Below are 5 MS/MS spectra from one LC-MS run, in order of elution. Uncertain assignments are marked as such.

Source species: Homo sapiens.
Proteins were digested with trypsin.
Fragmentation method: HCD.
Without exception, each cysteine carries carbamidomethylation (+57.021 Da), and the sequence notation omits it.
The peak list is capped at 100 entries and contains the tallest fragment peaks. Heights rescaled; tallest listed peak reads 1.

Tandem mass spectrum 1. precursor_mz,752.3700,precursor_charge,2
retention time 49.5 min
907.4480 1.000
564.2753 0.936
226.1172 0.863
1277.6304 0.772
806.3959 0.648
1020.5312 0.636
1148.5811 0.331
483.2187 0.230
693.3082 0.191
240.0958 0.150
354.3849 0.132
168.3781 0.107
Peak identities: 907.45 [y7], 564.28 [y4], 226.12 [b2], 1277.63 [y10], 806.40 [y6], 1020.53 [y8], 1148.58 [y9], 483.22 [b4]
Top hit: PQEQLTLEPYER picked at isotope +1
Probability: 0.90
Modifications: none
Chemical formula: C66H103N17O23
Matched intensity: 90%
Order not shown by the fragments: P1-Q2, L7-E8, P9-R12

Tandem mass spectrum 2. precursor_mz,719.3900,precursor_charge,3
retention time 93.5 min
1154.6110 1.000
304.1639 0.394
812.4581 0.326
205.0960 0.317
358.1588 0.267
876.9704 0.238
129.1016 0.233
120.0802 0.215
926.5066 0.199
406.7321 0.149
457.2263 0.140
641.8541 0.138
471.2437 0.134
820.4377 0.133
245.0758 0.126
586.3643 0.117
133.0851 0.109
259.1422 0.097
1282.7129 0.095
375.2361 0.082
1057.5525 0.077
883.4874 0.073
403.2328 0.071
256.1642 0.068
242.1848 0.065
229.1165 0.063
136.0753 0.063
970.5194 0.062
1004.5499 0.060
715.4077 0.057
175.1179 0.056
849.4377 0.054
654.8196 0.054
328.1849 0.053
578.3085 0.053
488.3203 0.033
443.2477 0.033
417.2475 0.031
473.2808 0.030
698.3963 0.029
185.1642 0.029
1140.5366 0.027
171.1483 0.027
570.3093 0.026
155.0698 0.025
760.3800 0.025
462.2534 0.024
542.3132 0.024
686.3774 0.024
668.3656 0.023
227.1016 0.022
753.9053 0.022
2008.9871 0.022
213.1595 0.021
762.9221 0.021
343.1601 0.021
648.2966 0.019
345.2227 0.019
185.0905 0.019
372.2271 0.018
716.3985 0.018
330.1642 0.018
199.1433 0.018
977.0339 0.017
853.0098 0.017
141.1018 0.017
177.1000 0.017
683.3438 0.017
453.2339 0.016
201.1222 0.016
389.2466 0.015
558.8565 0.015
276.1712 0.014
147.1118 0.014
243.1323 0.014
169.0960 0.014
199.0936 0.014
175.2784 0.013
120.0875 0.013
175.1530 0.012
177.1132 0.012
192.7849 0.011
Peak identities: 1154.61 [y11], 304.16 [b3], 812.46 [y7], 205.10 [b2], 358.16 [internal LDE], 876.97 [y16++], 120.08 [imm F], 926.51 [y17++], 406.73 [y7++], 457.23 [internal VLDE], 641.85 [y12++], 471.24 [internal LDEI], 820.44 [y15++], 245.08 [internal DE], 586.36 [y5], 1282.71 [y12], 375.24 [a4], 1057.55 [y10], 883.49 [y8], 403.23 [b4], 256.16 [internal GVV], 242.18 [internal IK], 229.12 [internal LD], 970.52 [y9], 1004.55 [y19++], 715.41 [y6], 175.12 [y1], 328.18 [internal VLD], 473.28 [y4], 698.40 [y13++], 185.16 [internal VL-CO], 171.15 [internal VV-CO], 760.38 [b7], 227.10 [internal PE], 753.91 [y14-H2O++], 213.16 [internal VL], 762.92 [y14++], 343.16 [internal PSSA], 345.22 [y3], 185.09 [internal PS], 199.14 [internal VV], 141.10 [internal AP-CO], 177.10 [a2], 201.12 [internal LD-CO], 276.17 [a3], 243.13 [internal EI], 169.10 [internal AP]
Top hit: FGVVLDEIKPSSAPELQAVR picked at isotope +1
Probability: 0.90
Modifications: none
Chemical formula: C97H159N25O30
Matched intensity: 81%
Order not shown by the fragments: A18-V19

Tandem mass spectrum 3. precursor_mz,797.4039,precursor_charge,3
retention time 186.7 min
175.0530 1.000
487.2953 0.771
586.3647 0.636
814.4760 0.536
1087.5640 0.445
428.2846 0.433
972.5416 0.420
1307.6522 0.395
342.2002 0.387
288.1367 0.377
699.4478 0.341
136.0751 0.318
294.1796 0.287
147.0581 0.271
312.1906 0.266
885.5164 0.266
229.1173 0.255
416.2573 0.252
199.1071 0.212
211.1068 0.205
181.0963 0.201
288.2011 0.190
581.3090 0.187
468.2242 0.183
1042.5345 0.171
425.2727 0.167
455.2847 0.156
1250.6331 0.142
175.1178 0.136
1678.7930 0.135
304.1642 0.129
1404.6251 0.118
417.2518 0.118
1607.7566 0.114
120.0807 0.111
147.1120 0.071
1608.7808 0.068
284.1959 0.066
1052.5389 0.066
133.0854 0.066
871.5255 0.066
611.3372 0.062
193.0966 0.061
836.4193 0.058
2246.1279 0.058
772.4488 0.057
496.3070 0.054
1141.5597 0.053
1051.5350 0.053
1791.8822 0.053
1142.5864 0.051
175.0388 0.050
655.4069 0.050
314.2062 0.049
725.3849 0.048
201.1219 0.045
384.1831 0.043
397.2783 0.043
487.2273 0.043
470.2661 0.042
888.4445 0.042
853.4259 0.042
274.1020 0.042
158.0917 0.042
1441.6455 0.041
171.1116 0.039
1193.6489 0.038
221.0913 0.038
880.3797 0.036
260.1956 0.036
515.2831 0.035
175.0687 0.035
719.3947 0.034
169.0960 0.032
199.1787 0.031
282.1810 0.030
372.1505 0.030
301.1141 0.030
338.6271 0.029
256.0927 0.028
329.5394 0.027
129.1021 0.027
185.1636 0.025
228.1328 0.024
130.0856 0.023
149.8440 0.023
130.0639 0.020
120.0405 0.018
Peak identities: 175.05 [b1], 487.30 [y4], 586.36 [y5], 814.48 [y7], 1087.56 [y10], 972.54 [y9], 1307.65 [y12], 288.14 [b2], 699.45 [y6], 136.08 [imm Y], 294.18 [internal LPT-H2O], 147.06 [a1], 312.19 [internal LPT], 885.52 [y8], 229.12 [internal DL], 416.26 [y3], 199.11 [internal PT], 181.10 [internal PT-H2O], 288.20 [y2], 581.31 [b5-H2O], 468.22 [b4-H2O], 425.27 [internal LPTI], 1250.63 [y11], 175.12 [y1], 1678.79 [y16], 1607.76 [y15], 284.20 [internal LVA], 611.34 [internal PTIIAD], 193.10 [internal GY-CO], 496.31 [internal PTIIA], 1791.88 [y17], 201.12 [internal DL-CO], 470.27 [y4-NH3], 274.10 [internal DSA], 158.09 [y1-NH3], 171.11 [internal VA], 221.09 [internal GY], 372.15 [internal ADNA], 301.11 [internal ADN], 256.09 [internal DSA-H2O]
Top hit: (+43.01)-MLPTIIADNAGYDSADLVAQLR
Probability: 0.99
Modifications: carbamylation on the N-terminus
Chemical formula: C103H168N28O35S
Matched intensity: 72%
Order not shown by the fragments: P3-I5, D8-A10

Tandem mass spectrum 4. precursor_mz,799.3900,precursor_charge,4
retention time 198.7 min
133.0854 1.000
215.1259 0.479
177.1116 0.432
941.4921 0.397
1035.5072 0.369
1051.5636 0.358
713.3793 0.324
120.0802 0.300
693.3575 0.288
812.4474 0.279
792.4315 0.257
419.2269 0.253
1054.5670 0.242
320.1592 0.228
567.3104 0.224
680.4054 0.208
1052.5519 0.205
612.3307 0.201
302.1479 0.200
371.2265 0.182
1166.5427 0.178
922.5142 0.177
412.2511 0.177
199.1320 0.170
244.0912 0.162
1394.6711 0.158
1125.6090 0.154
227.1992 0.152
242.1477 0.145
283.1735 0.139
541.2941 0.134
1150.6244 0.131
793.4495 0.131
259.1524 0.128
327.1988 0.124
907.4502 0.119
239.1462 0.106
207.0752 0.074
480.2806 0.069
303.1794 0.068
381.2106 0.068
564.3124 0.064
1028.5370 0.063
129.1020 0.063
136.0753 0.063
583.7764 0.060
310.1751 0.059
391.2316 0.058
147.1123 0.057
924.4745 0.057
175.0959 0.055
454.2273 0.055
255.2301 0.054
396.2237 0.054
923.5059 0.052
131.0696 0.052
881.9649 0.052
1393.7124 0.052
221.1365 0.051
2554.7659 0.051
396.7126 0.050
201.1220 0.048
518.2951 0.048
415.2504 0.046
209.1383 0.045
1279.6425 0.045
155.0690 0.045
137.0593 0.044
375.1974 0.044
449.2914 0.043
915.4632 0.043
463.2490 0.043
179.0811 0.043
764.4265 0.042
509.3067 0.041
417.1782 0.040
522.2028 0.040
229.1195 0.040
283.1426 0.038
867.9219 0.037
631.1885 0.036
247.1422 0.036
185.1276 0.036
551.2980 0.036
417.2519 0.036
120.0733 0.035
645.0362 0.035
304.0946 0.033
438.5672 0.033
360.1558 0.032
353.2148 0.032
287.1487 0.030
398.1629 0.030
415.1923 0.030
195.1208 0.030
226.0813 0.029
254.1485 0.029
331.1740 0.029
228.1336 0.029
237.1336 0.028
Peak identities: 1035.51 [b9], 1051.56 [y9], 120.08 [imm F], 693.36 [b6], 792.43 [b7], 567.31 [y5], 680.41 [y6], 371.23 [internal LSVA], 1166.54 [b10], 922.51 [y8], 1394.67 [b12], 1150.62 [y10], 907.45 [b8], 480.28 [y4], 381.21 [y3], 564.31 [b5], 129.10 [y1-H2O], 136.08 [imm Y], 583.78 [b10++], 310.18 [y2], 147.11 [y1], 454.23 [b8++], 1393.71 [y12], 396.71 [b7++], 209.14 [a2], 1279.64 [b11], 449.29 [b4], 463.25 [y4-NH3], 764.43 [a7], 417.18 [internal LDMG], 304.09 [internal DMG], 360.16 [internal MLD], 237.13 [b2]
Top hit: HVVLDEVDQMLDMGFADQVEEILSVAYK picked at isotope +1
Probability: 0.90
Modifications: none
Chemical formula: C141H221N33O47S2
Matched intensity: 34%
Order not shown by the fragments: H1-V2, V3-L4, M13-A16, D17-Q18, E21-I22

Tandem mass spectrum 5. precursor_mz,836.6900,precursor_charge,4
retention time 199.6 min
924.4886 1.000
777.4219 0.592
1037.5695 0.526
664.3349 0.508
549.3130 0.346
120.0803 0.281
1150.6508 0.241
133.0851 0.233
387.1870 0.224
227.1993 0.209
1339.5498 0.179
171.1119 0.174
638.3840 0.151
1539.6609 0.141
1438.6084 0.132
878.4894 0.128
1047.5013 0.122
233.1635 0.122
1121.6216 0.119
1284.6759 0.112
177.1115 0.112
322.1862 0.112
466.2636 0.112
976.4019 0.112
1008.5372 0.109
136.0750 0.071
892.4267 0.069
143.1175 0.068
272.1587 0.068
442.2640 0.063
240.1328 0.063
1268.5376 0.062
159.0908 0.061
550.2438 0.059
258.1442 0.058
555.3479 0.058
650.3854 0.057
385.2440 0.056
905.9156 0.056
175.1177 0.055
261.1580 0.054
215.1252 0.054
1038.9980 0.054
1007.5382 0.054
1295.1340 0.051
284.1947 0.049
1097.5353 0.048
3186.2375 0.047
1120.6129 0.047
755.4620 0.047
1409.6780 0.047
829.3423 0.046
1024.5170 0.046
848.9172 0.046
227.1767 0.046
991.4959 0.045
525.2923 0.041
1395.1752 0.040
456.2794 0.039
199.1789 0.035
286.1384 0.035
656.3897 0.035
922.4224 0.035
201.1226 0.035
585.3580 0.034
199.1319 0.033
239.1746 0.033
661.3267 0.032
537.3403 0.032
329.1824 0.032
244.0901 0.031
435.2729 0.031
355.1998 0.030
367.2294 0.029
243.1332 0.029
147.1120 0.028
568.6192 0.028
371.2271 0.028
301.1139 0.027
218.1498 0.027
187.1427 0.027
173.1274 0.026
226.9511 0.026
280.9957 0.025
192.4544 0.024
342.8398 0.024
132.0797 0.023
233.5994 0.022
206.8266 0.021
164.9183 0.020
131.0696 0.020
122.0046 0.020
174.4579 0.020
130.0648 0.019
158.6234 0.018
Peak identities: 924.49 [y7], 777.42 [y6], 1037.57 [y8], 664.33 [y5], 549.31 [y4], 120.08 [imm F], 1150.65 [y9], 171.11 [b2], 638.38 [b7-H2O], 1047.50 [b19++], 233.16 [internal LF-CO], 322.19 [y2], 136.08 [imm Y], 143.12 [a2], 272.16 [internal LTG], 442.26 [b5], 555.35 [b6], 385.24 [b4], 175.12 [y1], 261.16 [internal LF], 1039.00 [b19-NH3++], 284.19 [b3], 755.46 [b8], 656.39 [b7], 201.12 [internal TV], 537.34 [b6-H2O], 244.09 [internal DQ], 435.27 [y3], 367.23 [b4-H2O], 371.23 [internal GLTV], 301.11 [internal GQD], 173.13 [internal TV-CO]
Top hit: VALTGLTVAEYFRDQEGQDVLLFIDNIFR picked at isotope +1
Probability: 0.60
Also possible: VALTGLTVAEYFRDQEGQ(+0.98)DVLLFIDNIFR [0.15]; VALTGLTVAEYFRDQ(+0.98)EGQDVLLFIDNIFR [0.15]